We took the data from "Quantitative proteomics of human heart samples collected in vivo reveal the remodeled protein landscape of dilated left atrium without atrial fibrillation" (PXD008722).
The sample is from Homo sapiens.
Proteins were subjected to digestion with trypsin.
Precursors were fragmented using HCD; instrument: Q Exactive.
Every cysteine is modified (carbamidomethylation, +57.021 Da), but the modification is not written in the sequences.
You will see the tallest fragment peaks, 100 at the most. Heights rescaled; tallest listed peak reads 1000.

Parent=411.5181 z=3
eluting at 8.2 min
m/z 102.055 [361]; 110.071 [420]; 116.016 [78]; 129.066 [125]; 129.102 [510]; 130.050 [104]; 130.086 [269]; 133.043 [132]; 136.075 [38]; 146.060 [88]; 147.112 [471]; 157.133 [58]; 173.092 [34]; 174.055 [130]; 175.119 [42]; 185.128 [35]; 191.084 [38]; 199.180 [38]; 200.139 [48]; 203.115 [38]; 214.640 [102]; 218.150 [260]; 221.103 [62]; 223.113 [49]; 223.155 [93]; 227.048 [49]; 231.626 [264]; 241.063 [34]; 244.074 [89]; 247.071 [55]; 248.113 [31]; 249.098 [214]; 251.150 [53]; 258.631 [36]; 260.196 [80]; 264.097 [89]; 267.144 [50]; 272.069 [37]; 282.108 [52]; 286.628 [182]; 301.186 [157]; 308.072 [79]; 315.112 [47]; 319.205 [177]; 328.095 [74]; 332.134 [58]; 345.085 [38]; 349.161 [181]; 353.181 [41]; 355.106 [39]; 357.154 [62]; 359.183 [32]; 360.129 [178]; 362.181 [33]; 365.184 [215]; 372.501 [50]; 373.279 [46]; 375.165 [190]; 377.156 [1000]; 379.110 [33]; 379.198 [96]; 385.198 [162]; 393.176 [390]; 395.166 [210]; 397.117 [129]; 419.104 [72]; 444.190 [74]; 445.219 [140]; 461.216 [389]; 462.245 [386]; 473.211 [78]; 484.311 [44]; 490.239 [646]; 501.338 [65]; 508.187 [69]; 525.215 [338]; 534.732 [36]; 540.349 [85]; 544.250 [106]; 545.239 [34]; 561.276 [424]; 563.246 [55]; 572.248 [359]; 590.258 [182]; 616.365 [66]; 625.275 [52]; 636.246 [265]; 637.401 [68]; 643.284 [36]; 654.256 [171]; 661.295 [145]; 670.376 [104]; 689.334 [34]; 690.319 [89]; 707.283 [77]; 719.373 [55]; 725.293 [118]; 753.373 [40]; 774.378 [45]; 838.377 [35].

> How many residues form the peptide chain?
Length: 10 residues.

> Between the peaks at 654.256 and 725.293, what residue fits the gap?
The two peaks differ by 71.037; this matches alanine (A), residue mass 71.037.

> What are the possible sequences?
EQHIAECM[Oxidation]AK
Confidence: 99%

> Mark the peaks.
y(1) 147.11 | y(2) 218.15 | y(3) 365.18 | y(4) 525.22 | y(5) 654.26 | y(6) 725.29 | y(7) 838.38 | b(3) 395.17 | y(1)-H2O 129.10 | y(1)-NH3 130.09 | y(2)-H2O 200.14 | y(3)-CH4SO 301.19 | y(4)-CH4SO 461.22 | y(4)-NH3 508.19 | y(5)-CH4SO 590.26 | y(5)-H2O 636.25 | y(6)-CH4SO 661.30 | y(6)-H2O 707.28 | y(7)-CH4SO 774.38 | b(3)-H2O 377.16 | b(4)-H2O 490.24 | b(5)-H2O 561.28 | b(6)-H2O 690.32 | a(1) 102.06 | CM[Oxidation]A internal 379.11 | imm H 110.07 | imm C(cam) 133.04

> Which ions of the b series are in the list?
b3.